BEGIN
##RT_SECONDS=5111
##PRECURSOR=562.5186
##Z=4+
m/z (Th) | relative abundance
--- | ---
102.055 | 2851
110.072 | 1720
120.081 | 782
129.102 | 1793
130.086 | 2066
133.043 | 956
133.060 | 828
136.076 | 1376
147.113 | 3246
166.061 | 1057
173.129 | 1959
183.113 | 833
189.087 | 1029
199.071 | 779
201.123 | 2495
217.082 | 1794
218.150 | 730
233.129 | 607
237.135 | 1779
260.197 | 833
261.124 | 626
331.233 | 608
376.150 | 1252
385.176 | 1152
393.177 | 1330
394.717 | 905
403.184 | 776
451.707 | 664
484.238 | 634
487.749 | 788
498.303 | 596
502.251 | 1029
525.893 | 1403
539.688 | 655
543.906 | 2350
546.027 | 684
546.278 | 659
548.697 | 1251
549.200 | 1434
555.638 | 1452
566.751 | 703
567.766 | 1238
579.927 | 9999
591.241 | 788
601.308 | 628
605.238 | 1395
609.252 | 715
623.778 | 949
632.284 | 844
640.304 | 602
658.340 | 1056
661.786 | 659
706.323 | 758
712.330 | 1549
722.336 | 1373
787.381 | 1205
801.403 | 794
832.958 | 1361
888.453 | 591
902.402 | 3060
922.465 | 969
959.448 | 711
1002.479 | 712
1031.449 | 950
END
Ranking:
#1 LSEVERSLSNTEDEC[Carbamidomethyl]THLK | firm, 99%
Modifications: carbamidomethylation on C15
Mass error: -1.4 ppm
Cleavages seen: 12 of 18
From protein: Sarcolemmal membrane-associated protein (SLMAP, Q14BN4)
Observed mass: 2246.045 Da
Residues whose order the peaks leave open: L1-S2, V4-S7, L8-S9, T16-H17
Identified fragments: {"147.113": "y1+", "902.402": "y7+", "102.055": "Imm-E", "201.123": "b2+", "130.086": "y1-NH3+", "173.129": "a2+", "129.102": "y1-H2O+", "110.072": "Imm-H", "722.336": "b13-NH3++", "787.381": "y6+", "658.340": "y5+", "133.043": "Imm-C(cam)", "1031.449": "y8+", "623.778": "y10++", "183.113": "b2-H2O+", "260.197": "y2+", "801.403": "b7+", "959.448": "y16++", "566.751": "y9++", "451.707": "y7++", "498.303": "y4+"}

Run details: The biological source of the sample is Homo sapiens. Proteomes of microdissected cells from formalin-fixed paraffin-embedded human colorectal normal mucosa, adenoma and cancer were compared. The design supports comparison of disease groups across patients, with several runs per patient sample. Experimental condition: material: colorectal tissue, microdissected cells (FFPE); clinical group: adenoma. Protein digestion was performed with trypsin. Frag. method: HCD.